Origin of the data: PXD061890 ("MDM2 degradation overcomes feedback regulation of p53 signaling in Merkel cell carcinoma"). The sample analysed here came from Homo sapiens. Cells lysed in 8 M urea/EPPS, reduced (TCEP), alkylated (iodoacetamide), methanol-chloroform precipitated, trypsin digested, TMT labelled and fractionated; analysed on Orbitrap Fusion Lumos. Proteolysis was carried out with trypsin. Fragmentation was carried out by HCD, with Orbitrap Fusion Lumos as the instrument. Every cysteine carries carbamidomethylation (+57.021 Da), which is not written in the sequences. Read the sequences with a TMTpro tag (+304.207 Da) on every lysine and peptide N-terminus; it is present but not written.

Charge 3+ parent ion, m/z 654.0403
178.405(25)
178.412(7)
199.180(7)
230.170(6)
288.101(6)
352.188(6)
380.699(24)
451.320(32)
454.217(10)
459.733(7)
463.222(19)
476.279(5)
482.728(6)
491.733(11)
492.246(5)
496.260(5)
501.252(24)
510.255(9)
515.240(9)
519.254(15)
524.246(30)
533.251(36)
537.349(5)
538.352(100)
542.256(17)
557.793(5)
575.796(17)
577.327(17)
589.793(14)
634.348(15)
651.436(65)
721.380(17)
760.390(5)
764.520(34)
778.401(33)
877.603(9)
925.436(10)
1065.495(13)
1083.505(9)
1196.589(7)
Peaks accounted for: y1 451.320 | b3 476.279 | y2 538.352 | b4 577.327 | b5 634.348 | y3 651.436 | b6 721.380 | b7-H2O 760.390 | y4 764.520 | b7 778.401 | y5 877.603 | b8 925.436 | b10-H2O 1065.495 | b10 1083.505 | b11 1196.589
Proposed sequence: GGGTGSGM(ox)GTLLISK
P(correct): 0.50
Alternative assignments: GGGTGSGM(ox)GTLLLSK 0.50
I/L variants: identical fragment masses.